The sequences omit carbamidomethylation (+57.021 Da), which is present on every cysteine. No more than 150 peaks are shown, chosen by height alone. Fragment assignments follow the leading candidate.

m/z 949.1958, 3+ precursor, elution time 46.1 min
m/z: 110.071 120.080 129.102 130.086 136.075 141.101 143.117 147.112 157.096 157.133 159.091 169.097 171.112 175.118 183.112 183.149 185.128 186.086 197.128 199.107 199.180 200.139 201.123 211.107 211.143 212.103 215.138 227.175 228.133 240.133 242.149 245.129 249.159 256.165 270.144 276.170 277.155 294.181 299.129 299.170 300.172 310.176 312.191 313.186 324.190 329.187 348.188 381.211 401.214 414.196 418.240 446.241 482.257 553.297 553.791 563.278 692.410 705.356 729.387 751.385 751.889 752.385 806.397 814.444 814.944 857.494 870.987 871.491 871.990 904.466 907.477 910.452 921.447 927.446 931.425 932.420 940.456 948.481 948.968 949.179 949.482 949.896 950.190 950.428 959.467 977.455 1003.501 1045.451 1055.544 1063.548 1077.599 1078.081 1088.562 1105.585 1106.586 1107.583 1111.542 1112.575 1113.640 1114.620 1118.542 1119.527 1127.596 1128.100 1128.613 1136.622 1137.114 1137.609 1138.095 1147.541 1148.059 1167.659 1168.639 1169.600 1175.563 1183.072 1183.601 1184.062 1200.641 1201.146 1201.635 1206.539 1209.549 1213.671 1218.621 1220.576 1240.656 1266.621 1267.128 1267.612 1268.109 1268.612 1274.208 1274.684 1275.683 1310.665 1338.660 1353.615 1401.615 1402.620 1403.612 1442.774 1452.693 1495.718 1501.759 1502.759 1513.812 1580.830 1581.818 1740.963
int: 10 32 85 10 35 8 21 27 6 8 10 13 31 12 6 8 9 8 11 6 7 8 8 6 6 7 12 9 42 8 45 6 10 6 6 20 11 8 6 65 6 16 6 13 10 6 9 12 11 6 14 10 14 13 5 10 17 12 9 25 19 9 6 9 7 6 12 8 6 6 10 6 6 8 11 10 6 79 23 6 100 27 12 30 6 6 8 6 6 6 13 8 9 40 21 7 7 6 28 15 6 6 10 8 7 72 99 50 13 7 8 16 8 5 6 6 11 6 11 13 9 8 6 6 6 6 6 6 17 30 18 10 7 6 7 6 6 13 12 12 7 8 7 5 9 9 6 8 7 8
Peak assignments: y1 147.112, y2 310.176, y3 381.211, y4 482.257, y6 692.410, y9 907.477, y11 1105.585, y11^2 553.297, y13 1275.683, y22^2 1136.622, y24^2 1274.208, b2 228.133, b3 299.170, b4 446.241, b10 1114.620, b13^2 729.387, b15^2 814.444, b16 1740.963, b16^2 870.987, b21^2 1077.599, y1-H2O 129.102, y1-NH3 130.086, y11-NH3 1088.562, y12-H2O 1200.641, y17-H2O^2 857.494, y22-H2O^2 1127.596, b2-NH3 211.107, a2 200.139, a4 418.240, int. PTA 270.144, int. LPT-H2O 294.181, int. LPT 312.191, int. PTGGT 414.196, immonium F 120.080, immonium Y 136.075, b3 isotope 300.172, b15^2 isotope 814.944, b16^2 isotope 871.491, b16^2 2nd isotope 871.990, y11 isotope 1106.586, y11 2nd isotope 1107.583, y22-H2O^2 isotope 1128.100, y22^2 isotope 1137.114, y22^2 2nd isotope 1137.609, y12-H2O isotope 1201.635
Candidate: INAFKPTADRPFVLGLPTGGTPLTAYK - 99%
Mods: none | Calculated monoisotopic mass: 2844.5538 Da | Mass error: +4.1 ppm | Cleavages seen: 15 of 26 | Measured neutral mass: 2844.566 Da | Residues whose order the peaks leave open: I1-N2, P6-R10, P11-V13, P17-T18, G19-T21, P22-L23

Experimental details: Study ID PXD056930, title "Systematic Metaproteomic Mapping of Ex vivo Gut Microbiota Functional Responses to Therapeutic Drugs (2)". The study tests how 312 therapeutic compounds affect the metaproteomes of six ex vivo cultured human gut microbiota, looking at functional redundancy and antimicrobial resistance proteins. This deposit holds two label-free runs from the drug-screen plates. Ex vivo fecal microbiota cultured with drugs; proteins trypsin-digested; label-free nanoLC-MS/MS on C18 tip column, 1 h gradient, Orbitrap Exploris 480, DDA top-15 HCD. Experimental condition: organism: human gut metagenome; material: feces (ex vivo cultured gut microbiota). Digestion of the proteins employed trypsin. MS instrument: Orbitrap Exploris 480 | fragmentation: HCD.